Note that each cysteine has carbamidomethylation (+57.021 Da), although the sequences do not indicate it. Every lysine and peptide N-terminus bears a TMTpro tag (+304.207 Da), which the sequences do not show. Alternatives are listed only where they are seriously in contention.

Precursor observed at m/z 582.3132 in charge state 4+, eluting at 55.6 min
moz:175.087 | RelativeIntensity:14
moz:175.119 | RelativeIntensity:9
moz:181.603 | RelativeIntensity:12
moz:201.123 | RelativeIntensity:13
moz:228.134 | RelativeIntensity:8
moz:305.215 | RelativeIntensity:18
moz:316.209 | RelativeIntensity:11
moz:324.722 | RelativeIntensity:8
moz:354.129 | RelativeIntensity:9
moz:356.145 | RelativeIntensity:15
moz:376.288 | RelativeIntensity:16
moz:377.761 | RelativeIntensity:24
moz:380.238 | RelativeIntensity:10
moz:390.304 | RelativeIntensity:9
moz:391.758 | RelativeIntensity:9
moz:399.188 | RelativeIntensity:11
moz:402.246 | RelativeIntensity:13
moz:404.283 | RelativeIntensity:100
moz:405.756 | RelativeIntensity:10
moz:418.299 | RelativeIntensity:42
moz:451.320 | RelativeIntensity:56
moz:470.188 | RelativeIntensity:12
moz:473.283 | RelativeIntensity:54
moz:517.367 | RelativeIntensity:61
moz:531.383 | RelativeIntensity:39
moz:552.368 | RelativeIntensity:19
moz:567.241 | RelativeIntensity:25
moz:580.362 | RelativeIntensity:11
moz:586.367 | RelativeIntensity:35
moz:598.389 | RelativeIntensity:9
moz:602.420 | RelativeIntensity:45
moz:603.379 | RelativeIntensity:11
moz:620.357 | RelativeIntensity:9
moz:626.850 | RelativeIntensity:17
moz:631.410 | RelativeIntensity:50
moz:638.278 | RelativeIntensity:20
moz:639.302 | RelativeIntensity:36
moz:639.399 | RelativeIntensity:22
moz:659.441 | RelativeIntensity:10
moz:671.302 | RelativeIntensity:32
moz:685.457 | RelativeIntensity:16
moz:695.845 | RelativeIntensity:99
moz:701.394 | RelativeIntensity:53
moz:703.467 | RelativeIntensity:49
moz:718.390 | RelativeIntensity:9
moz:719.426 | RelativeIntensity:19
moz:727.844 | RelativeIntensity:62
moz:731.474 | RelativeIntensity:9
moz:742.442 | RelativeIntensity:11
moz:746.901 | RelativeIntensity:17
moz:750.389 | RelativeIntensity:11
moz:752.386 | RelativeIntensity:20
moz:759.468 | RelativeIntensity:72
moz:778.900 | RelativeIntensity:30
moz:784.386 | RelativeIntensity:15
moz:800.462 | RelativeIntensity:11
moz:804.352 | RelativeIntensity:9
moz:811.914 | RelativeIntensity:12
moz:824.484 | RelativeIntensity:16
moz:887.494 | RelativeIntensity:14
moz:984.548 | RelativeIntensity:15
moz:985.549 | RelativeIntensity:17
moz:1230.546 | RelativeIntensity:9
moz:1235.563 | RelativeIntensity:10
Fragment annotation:
451.320 → y1
552.368 → y2
639.399 → y3
671.302 → y9^2
727.844 → y10^2
784.386 → y11^2
404.283 → b1
517.367 → b2
631.410 → b3
759.468 → b4
639.302 → y9-CH4SO^2
695.845 → y10-CH4SO^2
752.386 → y11-CH4SO^2
742.442 → b4-NH3
376.288 → a1
731.474 → a4
305.215 → whole tag
Plausible peptides:
1) VINQILTEM(ox)DGMSTK + a sodium ion in place of a proton (+21.982 Da) (site open), medium, 80%
2) VINQILTEMDGM(ox)STK with a sodium ion in place of a proton (+21.982 Da) (unlocalised), very low, 10%
Taxon: Mus musculus

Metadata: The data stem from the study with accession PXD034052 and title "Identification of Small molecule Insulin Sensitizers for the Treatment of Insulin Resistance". The sample analysed here came from Mus musculus. Sample details: multiplex: pooled TMTpro-16plex channels of mixed experimental conditions. Enzyme: trypsin. For these measurements the instrument was Orbitrap Eclipse and fragmentation was done by HCD.